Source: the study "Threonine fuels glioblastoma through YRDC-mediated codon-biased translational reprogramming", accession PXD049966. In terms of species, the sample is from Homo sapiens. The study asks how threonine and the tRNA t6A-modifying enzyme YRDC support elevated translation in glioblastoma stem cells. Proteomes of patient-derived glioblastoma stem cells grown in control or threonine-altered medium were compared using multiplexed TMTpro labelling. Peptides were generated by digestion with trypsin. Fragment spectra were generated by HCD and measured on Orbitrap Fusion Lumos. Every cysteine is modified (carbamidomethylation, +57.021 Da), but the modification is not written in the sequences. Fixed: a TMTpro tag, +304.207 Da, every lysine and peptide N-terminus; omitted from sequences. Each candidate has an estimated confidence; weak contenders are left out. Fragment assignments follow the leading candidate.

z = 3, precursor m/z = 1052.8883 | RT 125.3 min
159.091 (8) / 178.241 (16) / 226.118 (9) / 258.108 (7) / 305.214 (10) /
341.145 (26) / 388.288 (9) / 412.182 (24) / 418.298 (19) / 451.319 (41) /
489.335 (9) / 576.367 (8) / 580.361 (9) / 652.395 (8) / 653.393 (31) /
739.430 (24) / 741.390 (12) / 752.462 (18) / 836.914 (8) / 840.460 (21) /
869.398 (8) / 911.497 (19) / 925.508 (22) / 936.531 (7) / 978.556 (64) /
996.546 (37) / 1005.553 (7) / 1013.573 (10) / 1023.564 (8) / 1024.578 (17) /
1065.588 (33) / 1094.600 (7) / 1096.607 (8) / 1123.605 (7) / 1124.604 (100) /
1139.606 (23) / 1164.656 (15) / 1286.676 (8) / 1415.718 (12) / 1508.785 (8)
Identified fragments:
mz,ion
451.32,y1 +K
653.39,y2 +W[+15.9949]
752.46,y3 +V
978.56,y5 +PE
1065.59,y6 +S
1164.66,y7 +V
1508.79,y10 +SQE
418.30,b1 +L
489.34,b2 +A
576.37,b3 +S
739.43,b4 +Y
925.51,b5 +W
996.55,b6 +A
1124.60,b7 +Q
1096.61,a7
226.12,int QP
258.11,int QE
341.15,int PQD
412.18,int PQDA
159.09,imm W
305.21,intact tag
Top hit: LASYWAQPQDALSQEVSPEVW[+15.9949]K
Estimated probability: 90%
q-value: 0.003 | Source protein: Acylglycerol kinase, mitochondrial (AGK, Q53H12) | Residues the ladder does not order: P8-L12, S13-E15, P18-E19